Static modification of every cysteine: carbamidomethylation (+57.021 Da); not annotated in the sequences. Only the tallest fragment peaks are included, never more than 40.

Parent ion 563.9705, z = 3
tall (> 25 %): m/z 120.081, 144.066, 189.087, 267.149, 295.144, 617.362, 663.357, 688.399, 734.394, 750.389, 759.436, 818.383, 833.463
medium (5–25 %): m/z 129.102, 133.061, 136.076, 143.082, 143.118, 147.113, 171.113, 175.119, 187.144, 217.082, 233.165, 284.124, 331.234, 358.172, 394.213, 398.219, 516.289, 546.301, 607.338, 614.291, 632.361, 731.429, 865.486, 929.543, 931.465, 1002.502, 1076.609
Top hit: DTFIHFGIAAGTQALK
Assignment confidence: confident, 99%
Elemental formula: C78H120N20O22
Calculated mass: 1688.8886 Da
Matched intensity: 55%
Organism: Cupriavidus necator
Specificity: one end was not made by the enzyme
Order taken from the database: D1-T2, F3-I4, G11-Q13, A14-L15
Fragment ions:
  120.081 imm(F)
  129.102 y1-H2O
  143.082 int. AA
  143.118 int. GI-CO
  147.113 y1
  171.113 int. GI
  189.087 a2
  217.082 b2
  331.234 y3
  358.172 int. AGTQ
  398.219 int. FIH
  607.338 y12++
  614.291 b5
  617.362 y6
  688.399 y7
  759.436 y8
  818.383 b7
  929.543 y10
  931.465 b8
  1002.502 b9
  1076.609 y11

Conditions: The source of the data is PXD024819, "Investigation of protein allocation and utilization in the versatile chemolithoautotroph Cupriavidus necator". The material is from Cupriavidus necator H16. Experimental condition: strain: H16 (DSM 428); genome: GCA_000009285.2; material: whole cells; setting: chemostat steady state; medium: minimal medium, ammonium limitation (fructose carbon source); dilution rate: 0.20 per hour. Protease for the digest: trypsin. For these measurements the instrument was Q Exactive HF and fragmentation was done by HCD.